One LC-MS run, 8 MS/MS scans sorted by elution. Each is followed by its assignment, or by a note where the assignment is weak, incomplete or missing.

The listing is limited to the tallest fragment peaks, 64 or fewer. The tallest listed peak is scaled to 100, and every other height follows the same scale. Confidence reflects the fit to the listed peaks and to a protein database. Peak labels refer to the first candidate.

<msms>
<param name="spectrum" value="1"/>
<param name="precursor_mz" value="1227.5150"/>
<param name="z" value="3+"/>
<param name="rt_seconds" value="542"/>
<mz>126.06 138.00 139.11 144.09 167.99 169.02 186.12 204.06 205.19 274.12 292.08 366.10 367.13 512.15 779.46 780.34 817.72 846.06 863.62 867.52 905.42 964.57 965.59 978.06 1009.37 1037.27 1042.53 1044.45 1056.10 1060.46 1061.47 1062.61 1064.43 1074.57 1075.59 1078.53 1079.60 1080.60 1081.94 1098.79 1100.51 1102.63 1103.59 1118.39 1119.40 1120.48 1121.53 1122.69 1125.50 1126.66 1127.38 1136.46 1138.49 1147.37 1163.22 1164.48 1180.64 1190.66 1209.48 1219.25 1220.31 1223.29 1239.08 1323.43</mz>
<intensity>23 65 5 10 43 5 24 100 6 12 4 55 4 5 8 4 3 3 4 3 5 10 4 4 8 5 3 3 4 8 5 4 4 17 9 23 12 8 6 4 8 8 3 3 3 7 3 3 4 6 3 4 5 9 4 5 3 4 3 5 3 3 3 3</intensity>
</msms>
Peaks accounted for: no assignments
Peptide: unidentified

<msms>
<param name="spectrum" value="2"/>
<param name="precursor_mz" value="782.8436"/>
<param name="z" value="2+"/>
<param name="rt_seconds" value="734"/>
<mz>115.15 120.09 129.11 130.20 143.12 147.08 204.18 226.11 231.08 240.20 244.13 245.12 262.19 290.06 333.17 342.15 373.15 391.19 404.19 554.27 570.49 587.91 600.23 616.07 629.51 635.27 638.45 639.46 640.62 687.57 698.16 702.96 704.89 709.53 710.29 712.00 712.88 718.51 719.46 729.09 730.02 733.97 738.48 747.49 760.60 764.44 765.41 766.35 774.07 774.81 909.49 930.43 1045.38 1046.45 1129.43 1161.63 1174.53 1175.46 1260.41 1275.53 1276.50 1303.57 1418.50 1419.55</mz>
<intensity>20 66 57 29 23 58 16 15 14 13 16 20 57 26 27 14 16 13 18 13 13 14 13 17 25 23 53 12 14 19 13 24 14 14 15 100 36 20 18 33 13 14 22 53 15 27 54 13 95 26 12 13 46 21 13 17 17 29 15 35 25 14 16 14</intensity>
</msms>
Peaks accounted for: y1 at 147.08; y2 at 262.19; y3 at 391.19; y5 at 635.27; y6 at 764.44; y11++ at 718.51; b7 at 930.43; b9 at 1174.53; b9++ at 587.91; b10 at 1303.57; b11 at 1418.50; y1-H2O at 129.11; y2-H2O at 244.13; y2-NH3 at 245.12; y3-H2O at 373.15; b2-H2O at 240.20; prec-H2O++ at 774.07; b11 isotope at 1419.55
Peptide: EQEREEQ[+0.9840]LMEDK
P(correct): 60%
Alternative assignments: EQ[+0.9840]EREEQLMEDK (prob. 40%)
Source protein: Trinucleotide repeat-containing gene 6B protein (TNRC6B, Q9UPQ9) | Protein's organism: Homo sapiens

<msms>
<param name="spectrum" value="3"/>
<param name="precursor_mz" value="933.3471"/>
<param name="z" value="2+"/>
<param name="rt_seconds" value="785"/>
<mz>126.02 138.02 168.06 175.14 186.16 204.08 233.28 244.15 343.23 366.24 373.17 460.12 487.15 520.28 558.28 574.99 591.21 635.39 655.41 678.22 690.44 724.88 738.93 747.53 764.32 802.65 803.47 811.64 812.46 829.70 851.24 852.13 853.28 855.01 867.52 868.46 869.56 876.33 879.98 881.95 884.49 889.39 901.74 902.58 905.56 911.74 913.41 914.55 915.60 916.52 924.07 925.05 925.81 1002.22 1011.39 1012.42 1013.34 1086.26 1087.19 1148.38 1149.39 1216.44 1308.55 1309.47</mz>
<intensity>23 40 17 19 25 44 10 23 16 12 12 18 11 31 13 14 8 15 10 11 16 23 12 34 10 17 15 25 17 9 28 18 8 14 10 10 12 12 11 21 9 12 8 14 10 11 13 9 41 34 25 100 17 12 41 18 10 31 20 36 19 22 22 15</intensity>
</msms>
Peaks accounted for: no assignments
Peptide: not identified

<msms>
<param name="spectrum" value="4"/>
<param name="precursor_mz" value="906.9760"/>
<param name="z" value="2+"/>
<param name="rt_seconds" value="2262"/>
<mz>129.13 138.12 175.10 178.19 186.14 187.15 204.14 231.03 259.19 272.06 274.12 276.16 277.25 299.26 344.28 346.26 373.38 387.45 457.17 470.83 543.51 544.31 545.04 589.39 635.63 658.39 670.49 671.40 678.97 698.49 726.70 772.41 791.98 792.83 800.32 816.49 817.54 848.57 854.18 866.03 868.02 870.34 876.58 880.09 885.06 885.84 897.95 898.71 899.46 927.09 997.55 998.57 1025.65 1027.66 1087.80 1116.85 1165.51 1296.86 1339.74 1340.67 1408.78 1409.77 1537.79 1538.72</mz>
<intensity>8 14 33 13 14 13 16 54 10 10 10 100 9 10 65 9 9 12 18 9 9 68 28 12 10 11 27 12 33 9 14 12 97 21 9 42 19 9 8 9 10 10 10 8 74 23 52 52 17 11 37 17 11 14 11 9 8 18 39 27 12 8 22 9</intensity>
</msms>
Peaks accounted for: y1 at 175.10; y2 at 276.16; y5 at 589.39; y7 at 816.49; y9++ at 544.31; y12++ at 678.97; y14++ at 791.98; b2 at 231.03; b3 at 344.28; b4 at 457.17; b9 at 997.55; b13 at 1408.78; b14 at 1537.79; y2-NH3 at 259.19; prec-H2O++ at 897.95; y7 isotope at 817.54; b9 isotope at 998.57; b13 isotope at 1409.77; b14 isotope at 1538.72
Peptide: TELLPGDRDNLAIQ[+0.9840]TR
P(correct): 95%
Mods: deamidation on Q14 | Precursor mass error: -0.2 ppm | Source protein: Insulin-like growth factor-binding protein 7 (IGFBP7, Q16270) | Protein's organism: Homo sapiens

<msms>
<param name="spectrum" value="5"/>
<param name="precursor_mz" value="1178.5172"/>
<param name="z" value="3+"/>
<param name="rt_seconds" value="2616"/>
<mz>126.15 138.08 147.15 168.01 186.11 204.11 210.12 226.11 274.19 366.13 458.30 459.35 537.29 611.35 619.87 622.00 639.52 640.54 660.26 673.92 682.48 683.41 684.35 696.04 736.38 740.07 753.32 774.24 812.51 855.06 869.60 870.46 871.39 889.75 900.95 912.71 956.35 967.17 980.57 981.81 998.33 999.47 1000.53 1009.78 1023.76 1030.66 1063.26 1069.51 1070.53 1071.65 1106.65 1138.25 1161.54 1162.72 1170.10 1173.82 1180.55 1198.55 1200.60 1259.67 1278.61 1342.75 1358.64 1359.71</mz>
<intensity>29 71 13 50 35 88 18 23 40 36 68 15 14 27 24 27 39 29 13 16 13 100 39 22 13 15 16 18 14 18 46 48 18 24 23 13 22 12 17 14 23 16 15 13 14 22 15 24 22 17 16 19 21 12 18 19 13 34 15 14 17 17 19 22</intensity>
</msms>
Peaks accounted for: no assignments
Peptide: no reliable match

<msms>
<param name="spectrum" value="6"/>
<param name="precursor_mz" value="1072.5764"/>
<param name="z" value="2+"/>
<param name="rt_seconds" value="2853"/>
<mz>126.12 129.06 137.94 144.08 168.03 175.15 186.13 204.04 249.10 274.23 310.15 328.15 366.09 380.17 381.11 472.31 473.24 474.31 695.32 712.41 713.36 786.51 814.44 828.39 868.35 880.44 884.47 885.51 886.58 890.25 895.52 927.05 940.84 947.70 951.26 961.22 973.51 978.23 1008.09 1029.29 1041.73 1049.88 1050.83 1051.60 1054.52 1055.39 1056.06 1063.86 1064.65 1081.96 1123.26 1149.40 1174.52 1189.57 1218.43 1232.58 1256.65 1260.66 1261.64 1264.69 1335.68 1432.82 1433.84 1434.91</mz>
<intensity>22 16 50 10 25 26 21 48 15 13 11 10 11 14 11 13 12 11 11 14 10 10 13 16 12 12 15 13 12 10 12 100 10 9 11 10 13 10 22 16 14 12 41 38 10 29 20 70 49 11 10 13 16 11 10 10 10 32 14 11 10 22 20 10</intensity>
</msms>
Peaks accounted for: y1 at 175.15; y8 at 884.47; y10 at 1054.52; y12 at 1264.69; y13 at 1335.68; y14 at 1432.82; y18++ at 947.70; b8 at 880.44; b11 at 1189.57; b12 at 1260.66; b6-NH3 at 695.32; b6 or y6-H2O at 712.41; prec-H2O++ at 1063.86; b12 isotope at 1261.64; y14 isotope at 1433.84
Peptide: FCGTFRPAPLVAPGNQVTLR
P(correct): 90%
Mods: none | Precursor mass error: +1.0 ppm | Source protein: Procollagen C-endopeptidase enhancer 1 (PCOLCE, Q15113) | Protein's organism: Homo sapiens

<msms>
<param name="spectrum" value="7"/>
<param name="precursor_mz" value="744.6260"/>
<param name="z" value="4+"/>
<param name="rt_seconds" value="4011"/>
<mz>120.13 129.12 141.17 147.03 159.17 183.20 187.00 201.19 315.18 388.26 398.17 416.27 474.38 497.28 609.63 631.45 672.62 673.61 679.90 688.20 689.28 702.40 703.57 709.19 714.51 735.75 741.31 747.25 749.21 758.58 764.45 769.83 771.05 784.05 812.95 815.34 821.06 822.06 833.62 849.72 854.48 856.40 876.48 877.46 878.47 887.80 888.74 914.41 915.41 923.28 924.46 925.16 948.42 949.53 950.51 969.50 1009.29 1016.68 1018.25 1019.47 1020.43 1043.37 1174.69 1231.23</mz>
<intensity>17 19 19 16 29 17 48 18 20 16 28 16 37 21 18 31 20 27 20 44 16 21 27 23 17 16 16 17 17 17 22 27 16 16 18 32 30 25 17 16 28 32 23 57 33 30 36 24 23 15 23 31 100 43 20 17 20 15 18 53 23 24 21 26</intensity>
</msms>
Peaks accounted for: y1 at 147.03; y5 at 631.45; y7 at 877.46; y8 at 948.42; y9 at 1019.47; y20++ at 1174.69; y21++ at 1231.23; y21+++ at 821.06; y23+++ at 887.80; b2 at 187.00; b3 at 315.18; b4 at 416.27; b12++ at 679.90; b4-H2O at 398.17; b15-H2O++ at 856.40; y7 isotope at 878.47; y8 isotope at 949.53; y9 isotope at 1020.43
Peptide: ADQTVLTEDEKKELENLAAMDLELQ[+0.9840]K
P(correct): 80%

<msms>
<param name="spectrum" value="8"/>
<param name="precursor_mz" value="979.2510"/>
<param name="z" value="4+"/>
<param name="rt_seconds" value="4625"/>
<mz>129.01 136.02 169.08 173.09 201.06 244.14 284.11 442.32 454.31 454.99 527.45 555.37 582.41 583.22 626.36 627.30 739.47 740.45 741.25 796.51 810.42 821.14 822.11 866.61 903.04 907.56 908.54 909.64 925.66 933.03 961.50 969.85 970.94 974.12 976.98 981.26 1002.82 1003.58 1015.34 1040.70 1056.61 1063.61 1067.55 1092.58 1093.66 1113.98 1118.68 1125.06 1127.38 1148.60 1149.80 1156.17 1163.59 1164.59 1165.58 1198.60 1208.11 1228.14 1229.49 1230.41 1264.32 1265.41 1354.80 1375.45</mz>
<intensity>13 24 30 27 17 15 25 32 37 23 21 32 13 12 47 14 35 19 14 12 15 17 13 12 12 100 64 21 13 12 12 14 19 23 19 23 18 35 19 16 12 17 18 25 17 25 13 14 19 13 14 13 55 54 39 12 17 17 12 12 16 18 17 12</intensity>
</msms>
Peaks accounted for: y4 at 442.32; y5 at 555.37; y6 at 626.36; y7 at 739.47; y8 at 810.42; y9 at 907.56; y9++ at 454.31; y11 at 1092.58; y18++ at 969.85; b2 at 201.06; b11 at 1127.38; b25++ at 1354.80; b23-H2O++ at 1198.60; b24-H2O++ at 1264.32; a2 or y3++ at 173.09; Y immonium at 136.02; y6 isotope at 627.30; y7 isotope at 740.45; y9 isotope at 908.54; y11 isotope at 1093.66
Peptide: TVGSEVQDSHSTSYPSLLSHLTSMYLNAPALALPVAR with an M+1 precursor
P(correct): 50%
Alternative assignments: TVGSEVQ[+0.9840]DSHSTSYPSLLSHLTSMYLNAPALALPVAR (prob. 30%)

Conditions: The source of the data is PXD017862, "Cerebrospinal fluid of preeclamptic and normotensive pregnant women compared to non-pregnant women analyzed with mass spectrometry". organism=Homo sapiens. Enzymatic digestion was performed using trypsin. For these measurements the instrument was Orbitrap Fusion Lumos and fragmentation was done by HCD. Expect fragment mass errors of up to 0.5 m/z.